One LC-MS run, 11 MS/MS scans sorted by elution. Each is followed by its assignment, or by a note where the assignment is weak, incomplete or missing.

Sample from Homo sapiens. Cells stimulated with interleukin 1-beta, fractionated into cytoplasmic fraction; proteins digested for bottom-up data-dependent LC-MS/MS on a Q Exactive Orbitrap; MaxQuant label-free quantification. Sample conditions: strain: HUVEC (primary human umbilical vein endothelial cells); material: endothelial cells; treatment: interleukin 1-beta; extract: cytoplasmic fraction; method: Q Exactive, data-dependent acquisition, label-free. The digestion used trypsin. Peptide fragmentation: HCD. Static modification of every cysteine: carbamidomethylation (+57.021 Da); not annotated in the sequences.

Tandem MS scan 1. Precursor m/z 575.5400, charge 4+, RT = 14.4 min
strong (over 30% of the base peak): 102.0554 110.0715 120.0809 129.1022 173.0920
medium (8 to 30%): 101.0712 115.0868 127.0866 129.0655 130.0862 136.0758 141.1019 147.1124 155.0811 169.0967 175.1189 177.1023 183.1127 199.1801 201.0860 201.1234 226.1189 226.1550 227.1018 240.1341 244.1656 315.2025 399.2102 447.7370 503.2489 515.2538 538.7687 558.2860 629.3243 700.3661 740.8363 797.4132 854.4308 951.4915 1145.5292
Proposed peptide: AEPPKAPEQEQAAPGPAAGGEAPK as its M+1 isotope, probability 0.90
Labelled peaks: 147.1124 = y1, 244.1656 = y2, 315.2025 = y3, 558.2860 = y6, 629.3243 = y7, 700.3661 = y8, 797.4132 = y9, 399.2102 = y9 2+, 854.4308 = y10, 951.4915 = y11, 201.0860 = b2, 129.1022 = y1-H2O, 130.0862 = y1-NH3, 226.1550 = y2-H2O, 503.2489 = y12-NH3 2+, 538.7687 = y13-NH3 2+, 173.0920 = a2, 226.1189 = internal APG, 240.1341 = internal AAP, 101.0712 = Imm-Q, 102.0554 = Imm-E

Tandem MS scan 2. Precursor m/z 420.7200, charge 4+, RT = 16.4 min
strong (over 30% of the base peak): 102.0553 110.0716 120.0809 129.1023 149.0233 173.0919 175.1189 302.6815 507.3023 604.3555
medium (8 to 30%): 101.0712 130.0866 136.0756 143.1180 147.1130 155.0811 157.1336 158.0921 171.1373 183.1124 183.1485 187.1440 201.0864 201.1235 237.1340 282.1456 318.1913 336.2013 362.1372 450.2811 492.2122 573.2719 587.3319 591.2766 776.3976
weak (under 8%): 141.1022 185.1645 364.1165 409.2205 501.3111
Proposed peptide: KTM(+15.99)DVIAEGDPGFKR, probability 0.90
Labelled peaks: 175.1189 = y1, 450.2811 = y3, 507.3023 = y4, 604.3555 = y5, 302.6815 = y5 2+, 776.3976 = y7, 492.2122 = b4, 591.2766 = b5, 158.0921 = y1-NH3, 587.3319 = y5-NH3, 573.2719 = b5-H2O, 155.0811 = internal PG, 173.0919 = internal AE-CO, 201.0864 = internal AE, 362.1372 = internal M(+15.99)DV, 364.1165 = internal TM(+15.99)D, 102.0553 = Imm-E, 120.0809 = Imm-F

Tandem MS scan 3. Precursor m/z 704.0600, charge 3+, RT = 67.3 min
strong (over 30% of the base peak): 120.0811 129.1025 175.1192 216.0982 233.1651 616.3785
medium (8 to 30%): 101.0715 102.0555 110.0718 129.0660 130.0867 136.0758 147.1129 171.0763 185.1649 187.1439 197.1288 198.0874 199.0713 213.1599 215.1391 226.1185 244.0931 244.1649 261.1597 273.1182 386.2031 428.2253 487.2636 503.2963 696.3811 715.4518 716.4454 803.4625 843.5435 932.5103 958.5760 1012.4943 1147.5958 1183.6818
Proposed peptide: KNNLTLDQPQDKVISGIAR, probability 0.90
Labelled peaks: 175.1192 = y1, 503.2963 = y5, 616.3785 = y6, 715.4518 = y7, 843.5435 = y8, 958.5760 = y9, 1183.6818 = y11, 226.1185 = b2-NH3, 101.0715 = Imm-Q

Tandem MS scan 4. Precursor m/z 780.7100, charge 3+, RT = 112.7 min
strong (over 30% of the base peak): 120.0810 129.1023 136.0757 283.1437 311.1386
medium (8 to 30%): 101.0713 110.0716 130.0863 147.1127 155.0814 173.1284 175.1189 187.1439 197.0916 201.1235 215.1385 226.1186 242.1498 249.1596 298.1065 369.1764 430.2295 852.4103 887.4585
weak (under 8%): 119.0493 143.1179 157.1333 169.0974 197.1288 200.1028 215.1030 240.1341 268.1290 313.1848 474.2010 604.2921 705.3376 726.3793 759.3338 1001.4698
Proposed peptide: YFYIQAVDTSGNKFTSSPGEK as its M+1 isotope, probability 0.75; else YFYIQAVDTSGN(+0.98)KFTSSPGEK, probability 0.05; else YFYIQ(+0.98)AVDTSGNKFTSSPGEK, probability 0.05
Labelled peaks for the leading candidate: 147.1127 = y1, 430.2295 = y4, 604.2921 = y6, 705.3376 = y7, 852.4103 = y8, 311.1386 = b2, 474.2010 = b3, 129.1023 = y1-H2O, 130.0863 = y1-NH3, 283.1437 = a2, 155.0814 = internal PG, 200.1028 = internal QA, 215.1030 = internal VD, 242.1498 = internal IQ, 313.1848 = internal IQA, 101.0713 = Imm-Q, 120.0810 = Imm-F, 136.0757 = Imm-Y

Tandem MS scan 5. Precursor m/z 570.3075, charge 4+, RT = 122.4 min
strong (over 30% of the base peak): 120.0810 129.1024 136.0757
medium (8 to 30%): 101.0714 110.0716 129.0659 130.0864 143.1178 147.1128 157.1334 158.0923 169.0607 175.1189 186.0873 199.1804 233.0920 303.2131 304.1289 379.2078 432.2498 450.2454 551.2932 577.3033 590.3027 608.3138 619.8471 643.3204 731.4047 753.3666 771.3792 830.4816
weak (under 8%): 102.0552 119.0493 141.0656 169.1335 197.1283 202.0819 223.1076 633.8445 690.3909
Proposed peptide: YSALHAKPN(+0.98)GLILQYGTAGFR, probability 0.99
Labelled peaks: 175.1189 = y1, 379.2078 = y3, 450.2454 = y4, 551.2932 = y5, 608.3138 = y6, 771.3792 = y7, 619.8471 = y11 2+, 643.3204 = b6, 577.3033 = b11 2+, 633.8445 = b12 2+, 690.3909 = b13 2+, 158.0923 = y1-NH3, 590.3027 = y6-H2O, 753.3666 = y7-H2O, 233.0920 = b2-H2O, 304.1289 = b3-H2O, 223.1076 = a2, 129.0659 = internal AG, 101.0714 = Imm-Q, 110.0716 = Imm-H, 120.0810 = Imm-F, 136.0757 = Imm-Y

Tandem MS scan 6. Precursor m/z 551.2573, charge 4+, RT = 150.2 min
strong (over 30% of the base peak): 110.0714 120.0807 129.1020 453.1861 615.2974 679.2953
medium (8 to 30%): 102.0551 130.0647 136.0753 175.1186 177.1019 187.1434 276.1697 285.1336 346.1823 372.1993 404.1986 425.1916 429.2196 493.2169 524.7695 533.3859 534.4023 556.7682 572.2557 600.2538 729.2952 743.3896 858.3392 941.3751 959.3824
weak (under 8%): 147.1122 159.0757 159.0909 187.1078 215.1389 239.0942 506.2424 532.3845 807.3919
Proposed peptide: EGFHFEETLTGFKWM(+15.99)GNR, probability 0.90
Labelled peaks: 175.1186 = y1, 346.1823 = y3, 493.2169 = y4, 679.2953 = y5, 807.3919 = y6, 404.1986 = y6 2+, 506.2424 = y8 2+, 556.7682 = y9 2+, 429.2196 = y4-CH4SO, 615.2974 = y5-CH4SO, 743.3896 = y6-CH4SO, 372.1993 = y6-CH4SO 2+, 524.7695 = y9-CH4SO 2+, 453.1861 = b4-H2O, 600.2538 = b5-H2O, 729.2952 = b6-H2O, 858.3392 = b7-H2O, 959.3824 = b8-H2O, 102.0551 = a1, 159.0757 = a2, 187.1434 = internal TL-CO, 215.1389 = internal TL, 276.1697 = internal FK, 285.1336 = internal FH, 110.0714 = Imm-H, 120.0807 = Imm-F, 159.0909 = Imm-W

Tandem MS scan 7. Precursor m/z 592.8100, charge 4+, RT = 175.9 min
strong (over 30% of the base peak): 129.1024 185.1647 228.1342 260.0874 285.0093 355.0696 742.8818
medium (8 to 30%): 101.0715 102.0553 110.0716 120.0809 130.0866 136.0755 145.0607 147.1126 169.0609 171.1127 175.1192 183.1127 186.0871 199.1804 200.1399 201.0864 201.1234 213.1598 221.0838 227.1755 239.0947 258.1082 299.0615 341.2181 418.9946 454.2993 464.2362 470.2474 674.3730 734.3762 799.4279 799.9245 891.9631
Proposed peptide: VLSGDLGQLPTGIRDFVEHSAR as its M+1 isotope, probability 0.70; else VLSGDLGQ(+0.98)LPTGIRDFVEHSAR, probability 0.20
Labelled peaks for the leading candidate: 175.1192 = y1, 470.2474 = y4, 742.8818 = y13 2+, 799.4279 = y14 2+, 891.9631 = y16 2+, 213.1598 = b2, 734.3762 = y13-NH3 2+, 185.1647 = a2, 260.0874 = internal SGD, 101.0715 = Imm-Q, 102.0553 = Imm-E, 110.0716 = Imm-H, 120.0809 = Imm-F, 799.9245 = y14 2+ iso1

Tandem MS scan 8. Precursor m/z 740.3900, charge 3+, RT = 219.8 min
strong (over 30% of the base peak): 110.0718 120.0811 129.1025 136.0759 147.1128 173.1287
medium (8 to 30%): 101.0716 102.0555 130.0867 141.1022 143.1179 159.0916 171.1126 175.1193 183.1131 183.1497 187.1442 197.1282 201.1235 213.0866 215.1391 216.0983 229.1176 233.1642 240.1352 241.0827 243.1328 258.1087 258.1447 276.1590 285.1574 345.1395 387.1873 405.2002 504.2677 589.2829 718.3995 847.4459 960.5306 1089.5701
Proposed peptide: ISQEIGNLM(+15.99)KEIETLVEEK, probability 0.99
Labelled peaks: 147.1128 = y1, 276.1590 = y2, 405.2002 = y3, 504.2677 = y4, 718.3995 = y6, 847.4459 = y7, 960.5306 = y8, 1089.5701 = y9, 201.1235 = b2, 129.1025 = y1-H2O, 130.0867 = y1-NH3, 258.1447 = y2-H2O, 387.1873 = y3-H2O, 183.1131 = b2-H2O, 173.1287 = a2, 285.1574 = internal IGN, 345.1395 = internal SQE, 101.0716 = Imm-Q, 102.0555 = Imm-E

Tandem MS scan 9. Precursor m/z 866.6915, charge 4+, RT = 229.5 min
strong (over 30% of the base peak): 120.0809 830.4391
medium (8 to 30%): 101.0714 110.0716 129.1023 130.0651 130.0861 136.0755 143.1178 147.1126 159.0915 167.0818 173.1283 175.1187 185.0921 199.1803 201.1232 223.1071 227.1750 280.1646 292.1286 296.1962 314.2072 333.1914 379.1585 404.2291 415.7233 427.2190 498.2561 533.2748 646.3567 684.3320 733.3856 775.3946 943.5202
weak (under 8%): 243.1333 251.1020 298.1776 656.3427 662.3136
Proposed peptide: LLSYQTSLVSDGETWHVM(+15.99)GISSLLPSLEAWK, probability 0.90
Labelled peaks: 147.1126 = y1, 333.1914 = y2, 404.2291 = y3, 533.2748 = y4, 646.3567 = y5, 733.3856 = y6, 830.4391 = y7, 415.7233 = y7 2+, 943.5202 = y8, 227.1750 = b2, 314.2072 = b3, 129.1023 = y1-H2O, 130.0861 = y1-NH3, 296.1962 = b3-H2O, 775.3946 = b7-H2O, 199.1803 = a2, 167.0818 = internal PS-H2O, 173.1283 = internal LS-CO, 185.0921 = internal PS, 201.1232 = internal LS, 223.1071 = internal SY-CO, 243.1333 = internal LE, 251.1020 = internal SY, 280.1646 = internal LPS-H2O, 292.1286 = internal YQ, 298.1776 = internal LPS, 379.1585 = internal SYQ, 427.2190 = internal PSLE, 498.2561 = internal PSLEA, 684.3320 = internal PSLEAW, 101.0714 = Imm-Q, 110.0716 = Imm-H, 136.0755 = Imm-Y, 159.0915 = Imm-W

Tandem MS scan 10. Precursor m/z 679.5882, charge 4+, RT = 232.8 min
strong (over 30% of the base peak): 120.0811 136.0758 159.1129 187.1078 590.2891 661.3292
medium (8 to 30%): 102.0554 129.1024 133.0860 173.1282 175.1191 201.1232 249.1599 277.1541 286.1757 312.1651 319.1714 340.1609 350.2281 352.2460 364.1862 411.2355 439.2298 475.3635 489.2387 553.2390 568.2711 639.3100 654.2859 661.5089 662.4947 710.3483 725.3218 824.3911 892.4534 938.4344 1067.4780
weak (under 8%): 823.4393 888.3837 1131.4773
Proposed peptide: SVVPGGGAVEAALSIYLENYATSM(+15.99)GSR, probability 0.90
Labelled peaks: 175.1191 = y1, 319.1714 = y3, 553.2390 = y5, 654.2859 = y6, 725.3218 = y7, 888.3837 = y8, 1131.4773 = y10, 187.1078 = b2, 286.1757 = b3, 489.2387 = y5-CH4SO, 590.2891 = y6-CH4SO, 661.3292 = y7-CH4SO, 824.3911 = y8-CH4SO, 938.4344 = y9-CH4SO, 1067.4780 = y10-CH4SO, 159.1129 = a2, 173.1282 = internal LS-CO, 201.1232 = internal LS, 249.1599 = internal IY-CO, 277.1541 = internal IY, 340.1609 = internal PGGGA, 364.1862 = internal SIY, 439.2298 = internal PGGGAV, 102.0554 = Imm-E, 136.0758 = Imm-Y

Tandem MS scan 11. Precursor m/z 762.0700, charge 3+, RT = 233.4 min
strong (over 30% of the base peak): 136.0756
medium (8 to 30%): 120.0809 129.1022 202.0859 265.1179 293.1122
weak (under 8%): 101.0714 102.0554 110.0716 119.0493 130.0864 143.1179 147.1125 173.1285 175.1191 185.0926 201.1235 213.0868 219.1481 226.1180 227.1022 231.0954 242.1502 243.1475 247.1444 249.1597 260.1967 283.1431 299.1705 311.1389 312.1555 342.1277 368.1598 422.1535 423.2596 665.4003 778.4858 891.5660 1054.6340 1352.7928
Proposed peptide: YEETVFYGLQYILNKYLK, probability 0.99
Labelled peaks: 147.1125 = y1, 260.1967 = y2, 423.2596 = y3, 665.4003 = y5, 778.4858 = y6, 891.5660 = y7, 1054.6340 = y8, 1352.7928 = y11, 293.1122 = b2, 422.1535 = b3, 129.1022 = y1-H2O, 130.0864 = y1-NH3, 265.1179 = a2, 173.1285 = internal TV-CO, 201.1235 = internal TV, 213.0868 = internal ET-H2O, 219.1481 = internal VF-CO, 231.0954 = internal ET, 242.1502 = internal LQ, 247.1444 = internal VF, 283.1431 = internal FY-CO, 299.1705 = internal GLQ, 311.1389 = internal FY, 368.1598 = internal FYG, 101.0714 = Imm-Q, 102.0554 = Imm-E, 120.0809 = Imm-F, 136.0756 = Imm-Y